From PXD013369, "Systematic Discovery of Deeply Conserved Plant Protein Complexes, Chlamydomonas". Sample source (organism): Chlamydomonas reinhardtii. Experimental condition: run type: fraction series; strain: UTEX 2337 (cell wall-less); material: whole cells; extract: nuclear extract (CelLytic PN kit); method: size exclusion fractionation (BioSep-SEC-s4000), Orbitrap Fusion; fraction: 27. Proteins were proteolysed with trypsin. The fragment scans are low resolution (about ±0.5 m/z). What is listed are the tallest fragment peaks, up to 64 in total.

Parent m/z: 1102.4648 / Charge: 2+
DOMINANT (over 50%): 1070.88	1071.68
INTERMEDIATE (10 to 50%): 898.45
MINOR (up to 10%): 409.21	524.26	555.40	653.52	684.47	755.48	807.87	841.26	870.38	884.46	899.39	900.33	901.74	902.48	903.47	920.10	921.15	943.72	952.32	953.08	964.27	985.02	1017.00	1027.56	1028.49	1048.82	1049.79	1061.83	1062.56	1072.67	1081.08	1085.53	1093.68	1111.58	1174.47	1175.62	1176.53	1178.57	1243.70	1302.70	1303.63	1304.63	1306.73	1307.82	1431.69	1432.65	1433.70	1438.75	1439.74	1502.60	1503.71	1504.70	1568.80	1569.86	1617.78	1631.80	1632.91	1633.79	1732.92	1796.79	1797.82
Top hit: TAETGLEAEKM[+15.9949]EGGMEDMMK
ID confidence: 99%
Chemical formula: C87H146N22O36S4
Calculated monoisotopic mass: 2202.9153 Da
Precursor error: -0.1 ppm
Intensity explained: 24%
Bonds covered: 12 of 19
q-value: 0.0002
Neutral mass: 2202.915 Da
Residues whose order the peaks leave open: T1-E3, T4-L6, G14-M15, M18-K20
Assigned peaks: 898.45 = y8 | 952.32 = y17(2+) | 1027.56 = y9 | 899.39 = y8 isotope | 902.48 = b9 | 409.21 = y3 | 1306.73 = b12 | 1502.60 = y13 | 1028.49 = y9 isotope | 524.26 = y4 | 1307.82 = b12 isotope | 1431.69 = y12 | 841.26 = y7 | 1174.47 = y10 | 684.47 = b7-H2O | 1093.68 = precursor-H2O(2+) | 1432.65 = y12 isotope | 755.48 = b8-H2O | 1302.70 = y11 | 903.47 = b9 isotope | 884.46 = b9-H2O | 555.40 = b6-H2O | 653.52 = y5 | 1631.80 = y14